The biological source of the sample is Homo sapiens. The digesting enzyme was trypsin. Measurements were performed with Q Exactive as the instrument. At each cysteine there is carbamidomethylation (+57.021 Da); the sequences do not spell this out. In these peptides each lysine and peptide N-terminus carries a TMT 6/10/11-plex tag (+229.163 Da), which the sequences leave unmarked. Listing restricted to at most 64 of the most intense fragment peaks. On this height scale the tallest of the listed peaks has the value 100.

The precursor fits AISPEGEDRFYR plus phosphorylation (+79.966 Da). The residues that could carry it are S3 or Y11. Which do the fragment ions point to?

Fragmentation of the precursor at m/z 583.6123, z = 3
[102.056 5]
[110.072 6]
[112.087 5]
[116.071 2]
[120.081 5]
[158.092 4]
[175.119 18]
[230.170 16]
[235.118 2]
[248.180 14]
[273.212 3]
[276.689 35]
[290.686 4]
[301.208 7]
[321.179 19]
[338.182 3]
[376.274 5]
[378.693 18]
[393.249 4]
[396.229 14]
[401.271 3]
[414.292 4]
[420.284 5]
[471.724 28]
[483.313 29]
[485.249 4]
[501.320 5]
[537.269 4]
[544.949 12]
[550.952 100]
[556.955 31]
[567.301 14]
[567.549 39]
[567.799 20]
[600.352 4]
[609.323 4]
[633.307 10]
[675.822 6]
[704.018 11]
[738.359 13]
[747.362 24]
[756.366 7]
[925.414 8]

The modification is placed on S3, which gives AIS[+79.9663]PEGEDRFYR. Placement on S3 fits y4++ at 321.179, y5++ at 378.693 and y7++ at 471.724; placement on Y11 does not.

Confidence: 99%
Annotation: 102.056 [imm(E)], 112.087 [imm(R-NH3)], 120.081 [imm(F)], 158.092 [y1-NH3], 175.119 [y1], 230.170 [tag ion], 273.212 [a1], 301.208 [b1], 321.179 [y4++], 338.182 [y2], 378.693 [y5++], 414.292 [b2], 471.724 [y7++], 483.313 [b3-H3PO4], 485.249 [y3], 550.952 [precursor-H3PO4+++], 675.822 [y11-H3PO4++], 738.359 [y5-H2O], 925.414 [y7-NH3]